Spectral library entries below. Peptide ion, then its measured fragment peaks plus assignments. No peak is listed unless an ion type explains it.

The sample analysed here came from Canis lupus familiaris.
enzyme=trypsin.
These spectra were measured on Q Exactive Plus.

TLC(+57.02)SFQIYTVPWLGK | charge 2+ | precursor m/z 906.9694
133.043 33 C(cam) immonium
147.113 8 y1
187.144 36 a2
197.128 28 b2-H2O
204.135 20 y2
215.139 17 b2
220.075 5 int C(+57.02)S-CO
248.071 11 int C(+57.02)S
276.134 6 int FQ
284.138 29 int PW
317.218 29 y3
363.166 6 int SFQ
375.169 9 b3
377.128 9 int C(+57.02)SF-H2O
395.139 7 int C(+57.02)SF
397.223 19 int PWL
454.247 5 int PWLG
503.296 7 y4
523.196 9 int C(+57.02)SFQ
591.258 6 b5-H2O
600.350 100 y5
699.421 8 y6
800.467 6 y7
963.530 16 y8
1076.615 6 y9
Confidence: 99%